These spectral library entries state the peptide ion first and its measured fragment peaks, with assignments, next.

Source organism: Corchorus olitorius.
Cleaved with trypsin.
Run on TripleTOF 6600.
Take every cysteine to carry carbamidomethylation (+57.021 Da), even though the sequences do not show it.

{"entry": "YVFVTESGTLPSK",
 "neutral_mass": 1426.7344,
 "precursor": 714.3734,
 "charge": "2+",
 "mass_to_charge": [211.127, 211.161, 213.099, 213.150, 219.143, 219.177, 220.005, 235.137, 263.141, 326.196, 330.190, 331.204, 348.175, 400.192, 401.148, 434.200, 449.242, 465.267, 471.750, 480.246, 500.276, 510.245, 545.348, 578.267, 609.299, 652.330, 671.389, 689.354, 705.170, 734.361, 737.856, 761.358, 798.702, 801.407, 801.791, 818.434, 860.487, 888.502, 908.440, 919.463, 920.482, 949.407, 977.962, 998.461, 1018.518, 1034.559, 1064.447, 1111.579, 1145.159, 1148.596, 1165.629, 1169.519, 1183.619, 1208.630, 1208.696, 1266.597, 1266.692, 1279.454, 1279.545, 1335.545, 1335.612, 1384.515, 1395.618, 1395.681],
 "h": [0.377, 0.124, 0.188, 0.124, 0.312, 0.254, 0.124, 0.642, 1.000, 0.188, 0.188, 0.374, 0.247, 0.186, 0.126, 0.186, 0.186, 0.186, 0.186, 0.247, 0.557, 0.126, 0.127, 0.247, 0.186, 0.186, 0.186, 0.309, 0.126, 0.126, 0.186, 0.186, 0.188, 0.127, 0.186, 0.495, 0.186, 0.186, 0.247, 0.933, 0.315, 0.124, 0.126, 0.124, 0.186, 0.124, 0.124, 0.247, 0.186, 0.124, 0.938, 0.186, 0.124, 0.124, 0.124, 0.062, 0.062, 0.062, 0.124, 0.062, 0.062, 0.124, 0.062, 0.062],
 "assignment": ["", "", "", "", "", "", "", "a2", "b2", "", "", "y3", "", "", "", "", "", "", "", "", "", "", "y5", "", "", "", "y7-H2O", "", "", "", "", "", "", "y8-NH3", "", "y8", "", "", "", "y9", "", "", "", "", "y10", "", "", "", "", "y11-NH3", "y11", "", "", "", "", "", "", "", "", "", "", "", "", ""]}
Posterior probability: 99%

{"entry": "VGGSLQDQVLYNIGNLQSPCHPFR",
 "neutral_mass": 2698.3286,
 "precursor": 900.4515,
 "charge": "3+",
 "mass_to_charge": [214.103, 218.160, 240.144, 242.156, 244.163, 269.159, 269.185, 283.143, 285.153, 295.135, 315.156, 343.169, 369.205, 391.205, 402.206, 414.248, 419.232, 419.268, 450.253, 466.262, 470.214, 483.194, 485.270, 510.259, 530.267, 556.288, 566.299, 611.310, 630.261, 680.339, 682.332, 756.361, 777.352, 785.382, 813.385, 871.459, 892.453, 923.514, 946.538, 954.492, 976.513, 997.544, 998.484, 1013.474, 1028.437, 1028.494, 1080.592, 1141.495, 1141.567, 1142.596, 1255.584, 1265.637, 1274.635, 1279.655, 1312.588, 1312.676, 1313.624, 1323.605, 1324.629, 1424.742, 1425.723, 1516.785, 1539.750, 1540.686],
 "h": [0.095, 0.109, 0.141, 0.093, 0.094, 0.096, 0.094, 0.205, 0.205, 0.140, 0.094, 0.174, 0.099, 0.203, 0.113, 0.098, 0.237, 0.162, 0.109, 0.093, 0.096, 0.093, 0.094, 0.094, 0.109, 0.093, 0.095, 0.140, 0.110, 0.156, 0.087, 0.110, 0.126, 0.124, 1.000, 0.094, 0.140, 0.093, 0.095, 0.110, 0.093, 0.093, 0.084, 0.093, 0.161, 0.287, 0.140, 0.095, 0.158, 0.094, 0.293, 0.094, 0.094, 0.094, 0.398, 0.218, 0.236, 0.096, 0.095, 0.094, 0.109, 0.093, 0.175, 0.094],
 "assignment": ["", "", "", "", "", "", "", "b4-H2O", "int NIG", "", "", "", "", "int LYN", "y3-NH3", "b5", "y3", "", "", "", "", "", "", "", "", "y4", "", "", "", "", "", "", "", "b8", "y6", "", "", "", "", "", "", "b10", "", "y17-NH3++", "", "y8", "", "", "y9", "b11-H2O", "y10", "", "b12", "", "y11", "", "", "", "", "", "y12", "", "y13", ""]}
Posterior probability: 99%